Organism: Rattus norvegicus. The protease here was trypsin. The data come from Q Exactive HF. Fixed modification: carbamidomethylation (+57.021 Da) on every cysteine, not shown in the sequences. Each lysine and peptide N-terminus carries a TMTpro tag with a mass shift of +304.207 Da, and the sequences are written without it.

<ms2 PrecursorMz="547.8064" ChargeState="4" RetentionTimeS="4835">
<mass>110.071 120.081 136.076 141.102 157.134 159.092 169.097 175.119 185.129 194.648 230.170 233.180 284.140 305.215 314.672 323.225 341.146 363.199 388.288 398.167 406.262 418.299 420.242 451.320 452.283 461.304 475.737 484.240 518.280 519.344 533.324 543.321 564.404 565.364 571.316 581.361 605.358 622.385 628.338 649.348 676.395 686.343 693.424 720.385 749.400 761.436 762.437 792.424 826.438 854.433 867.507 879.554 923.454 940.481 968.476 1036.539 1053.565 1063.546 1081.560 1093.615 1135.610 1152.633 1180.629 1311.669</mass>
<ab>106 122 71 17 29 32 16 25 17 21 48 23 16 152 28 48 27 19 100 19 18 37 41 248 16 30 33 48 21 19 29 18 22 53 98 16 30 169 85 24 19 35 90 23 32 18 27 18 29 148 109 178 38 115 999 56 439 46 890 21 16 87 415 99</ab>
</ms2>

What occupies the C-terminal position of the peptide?
K = lysine.

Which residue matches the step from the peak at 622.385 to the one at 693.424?
A residue mass of 71.037, that of alanine (A), matches the observed gap of 71.039.

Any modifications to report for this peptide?
No, nothing to report.

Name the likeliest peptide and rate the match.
{"EHGPENIVMAIAGNK": "99%"}

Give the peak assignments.
b6 (968.48), b7 (1081.56), a7 (1053.57), b8 (1180.63), y1 (451.32), y3 (622.39), intact tag (305.22), b5 (854.43), a6 (940.48), immonium H (110.07), b9 (1311.67), b2 (571.32), y4 (693.42), a8 (1152.63), b3 (628.34), y2 (565.36), b7-H2O (1063.55), b6-H2O++ (475.74), y3-NH3 (605.36), a5 (826.44), internal AI-CO (157.13), b3++ (314.67), internal PEN (341.15), internal GPEN (398.17), b4++ (363.20), y4-NH3 (676.40), a1 (406.26), a2 (543.32), internal AI (185.13)

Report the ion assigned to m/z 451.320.
The ion observed at m/z 451.320 is y1. It represents the last residue (K), charge 1+.

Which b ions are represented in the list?
b2, b3, b4, b5, b6, b7, b8 and b9.

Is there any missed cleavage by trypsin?
Missed sites: 0.

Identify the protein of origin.
Ras-related protein Rab-31 (Rab31, Q6GQP4), residues 106 to 120.